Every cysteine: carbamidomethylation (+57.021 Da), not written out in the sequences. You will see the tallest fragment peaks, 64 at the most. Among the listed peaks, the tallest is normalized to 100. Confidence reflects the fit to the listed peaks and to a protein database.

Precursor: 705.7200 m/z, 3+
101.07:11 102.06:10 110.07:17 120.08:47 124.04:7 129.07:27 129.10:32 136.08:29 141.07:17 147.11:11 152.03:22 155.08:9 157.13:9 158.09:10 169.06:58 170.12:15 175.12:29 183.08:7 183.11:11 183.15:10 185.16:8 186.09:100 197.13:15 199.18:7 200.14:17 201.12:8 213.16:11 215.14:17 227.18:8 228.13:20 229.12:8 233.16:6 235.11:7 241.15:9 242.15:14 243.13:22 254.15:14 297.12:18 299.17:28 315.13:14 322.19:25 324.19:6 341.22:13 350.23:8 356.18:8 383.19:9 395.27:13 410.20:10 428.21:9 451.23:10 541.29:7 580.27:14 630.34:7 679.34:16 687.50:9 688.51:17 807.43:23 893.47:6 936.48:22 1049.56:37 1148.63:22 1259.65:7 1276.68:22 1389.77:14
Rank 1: GQLEANLLQVLEKVEEFR
Chance of being right: 0.99
Other possibilities: none
Calculated mass: 2114.1372 Da
Precursor mass error: +0.5 ppm
Share of listed intensity explained: 67%
Protein: Keratin, type II cytoskeletal 80 (KRT80, Q6KB66)
Observed mass: 2114.138 Da
Matched peaks:
175.12 → y1
322.19 → y2
451.23 → y3
580.27 → y4
679.34 → y5
807.43 → y6
936.48 → y7
1049.56 → y8
1148.63 → y9
1276.68 → y10
1389.77 → y11
186.09 → b2
299.17 → b3
428.21 → b4
1259.65 → y10-NH3
630.34 → y10-NH3(2+)
169.06 → b2-NH3
410.20 → b4-H2O
158.09 → a2
185.16 → internal VL-CO
199.18 → internal LL-CO
200.14 → internal NL-CO
201.12 → internal VE-CO
213.16 → internal VL
215.14 → internal LE-CO
227.18 → internal LL
228.13 → internal NL
229.12 → internal VE
242.15 → internal QL
243.13 → internal LE
297.12 → internal EAN-H2O
315.13 → internal EAN
341.22 → internal NLL
101.07 → imm. Q
102.06 → imm. E
120.08 → imm. F

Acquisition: This one is from Homo sapiens. Experimental condition: strain: HUVEC (primary human umbilical vein endothelial cells); material: endothelial cells; treatment: interleukin 1-beta; extract: cytoplasmic fraction; method: Q Exactive, data-dependent acquisition, label-free. Proteolysis: trypsin. The method of fragmentation was HCD.